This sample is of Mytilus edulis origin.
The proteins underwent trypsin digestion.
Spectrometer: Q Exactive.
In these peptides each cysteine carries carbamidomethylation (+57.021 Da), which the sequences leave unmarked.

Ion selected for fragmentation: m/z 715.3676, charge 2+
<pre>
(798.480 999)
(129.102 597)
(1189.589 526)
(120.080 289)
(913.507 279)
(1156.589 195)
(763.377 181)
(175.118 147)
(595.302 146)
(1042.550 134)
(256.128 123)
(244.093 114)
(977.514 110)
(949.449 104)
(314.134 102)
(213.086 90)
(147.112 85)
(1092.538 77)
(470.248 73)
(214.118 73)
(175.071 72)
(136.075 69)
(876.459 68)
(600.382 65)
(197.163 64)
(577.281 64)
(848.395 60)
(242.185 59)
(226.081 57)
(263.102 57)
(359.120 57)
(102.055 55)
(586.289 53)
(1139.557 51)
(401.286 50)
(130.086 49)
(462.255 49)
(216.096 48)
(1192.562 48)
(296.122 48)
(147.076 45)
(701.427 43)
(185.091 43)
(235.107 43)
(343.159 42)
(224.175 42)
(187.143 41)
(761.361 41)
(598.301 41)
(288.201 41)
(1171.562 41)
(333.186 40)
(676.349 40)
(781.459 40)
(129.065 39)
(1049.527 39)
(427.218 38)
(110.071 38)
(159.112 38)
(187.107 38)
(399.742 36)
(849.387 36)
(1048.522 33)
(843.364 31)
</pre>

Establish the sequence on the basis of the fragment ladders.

Precursor m/z = 715.3676, charge = 2+, neutral mass = 1428.721 Da.

y series (read from the C-terminus; start 19.018, water plus a proton):
y1 175.118: +156.100 = R
y2 288.201: +113.083 = L/I
y3 401.286: +113.085 = L/I
y5 600.382: +199.096 = perhaps A + Q (order unknown)
y6 701.427: +101.045 = T
y7 798.480: +97.053 = P
y8 913.507: +115.027 = D
y9 1042.550: +129.043 = E
y10 1156.589: +114.039 = N
Going from the last y ion to the whole peptide (MH+): 273.14 = an unresolved gap

Together the steps give <273.14>NEDPT<199.096>LLR, with each open stretch written as its mass. L stands for leucine or isoleucine, which have the same mass.

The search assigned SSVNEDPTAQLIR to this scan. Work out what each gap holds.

SSV accounts for the 273.14 gap (calc. 273.132).
AQ accounts for the 199.096 gap (calc. 199.096).
Calculated mass 1428.721 Da; observed 1428.721 Da.

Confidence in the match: high, 99%
Fragment ions: [(102.055, "imm E"), (147.076, "a2"), (175.071, "b2"), (175.118, "y1"), (256.128, "b3-H2O"), (288.201, "y2"), (296.122, "internal-DPT-H2O"), (314.134, "internal-DPT"), (343.159, "internal-VNE"), (359.120, "internal-NED"), (399.742, "y7++"), (401.286, "y3"), (600.382, "y5"), (701.427, "y6"), (781.459, "y7-NH3"), (798.480, "y7"), (913.507, "y8"), (1042.550, "y9"), (1139.557, "y10-NH3"), (1156.589, "y10")]